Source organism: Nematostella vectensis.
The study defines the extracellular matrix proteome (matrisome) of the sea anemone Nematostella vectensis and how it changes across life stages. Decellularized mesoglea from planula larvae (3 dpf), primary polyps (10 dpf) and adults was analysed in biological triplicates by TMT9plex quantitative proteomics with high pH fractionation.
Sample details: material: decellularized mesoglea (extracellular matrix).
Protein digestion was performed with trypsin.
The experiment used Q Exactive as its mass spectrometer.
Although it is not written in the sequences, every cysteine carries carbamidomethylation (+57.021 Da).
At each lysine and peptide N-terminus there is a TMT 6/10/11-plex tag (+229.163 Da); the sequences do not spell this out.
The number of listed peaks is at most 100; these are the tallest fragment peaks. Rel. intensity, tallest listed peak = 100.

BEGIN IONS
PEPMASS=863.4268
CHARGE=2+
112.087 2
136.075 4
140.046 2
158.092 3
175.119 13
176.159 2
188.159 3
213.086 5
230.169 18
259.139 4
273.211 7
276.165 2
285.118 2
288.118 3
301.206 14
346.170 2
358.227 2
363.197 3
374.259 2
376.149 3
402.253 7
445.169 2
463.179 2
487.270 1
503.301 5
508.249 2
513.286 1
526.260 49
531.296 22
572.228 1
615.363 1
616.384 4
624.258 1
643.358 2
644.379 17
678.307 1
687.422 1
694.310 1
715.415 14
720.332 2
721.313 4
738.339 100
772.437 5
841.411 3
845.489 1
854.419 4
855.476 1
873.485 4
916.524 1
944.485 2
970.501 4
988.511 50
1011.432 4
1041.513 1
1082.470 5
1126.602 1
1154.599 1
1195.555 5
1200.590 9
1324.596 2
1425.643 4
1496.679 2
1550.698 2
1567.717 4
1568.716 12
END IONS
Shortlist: {"ATELAGTDPDYSTR": "high"}
Modifications: only the fixed ones
Error: -1.7 ppm
Matched intensity: 88%
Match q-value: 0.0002
Source protein: Catalase core domain-containing protein (NEMVEDRAFT_v1g103289, A7S3R1)
Residues: 74-87
Taxon: Nematostella vectensis
Order not shown by the fragments: P9-D10
What each peak is: imm. R-NH3 (112.087); imm. Y (136.075); y1-NH3 (158.092); y1 (175.119); internal DP (213.086); cleaved tag (230.169); y2-NH3 (259.139); a1 (273.211); y2 (276.165); b1 (301.206); y3-NH3 (346.170); y3 (363.197); a2 (374.259); internal PDY (376.149); b2 (402.253); internal PDYS (463.179); a3 (503.301); y4-H2O (508.249); b3-H2O (513.286); y4 (526.260); b3 (531.296); a4 (616.384); y5-NH3 (624.258); b4 (644.379); a5 (687.422); b5 (715.415); y6-H2O (720.332); y6-NH3 (721.313); y6 (738.339); b6 (772.437); a7 (845.489); precursor-H2O++ (854.419); b7-H2O (855.476); b7 (873.485); b8-H2O (970.501); b8 (988.511); y9 (1011.432); y10 (1082.470); y11 (1195.555); b10 (1200.590); y12 (1324.596); y13 (1425.643)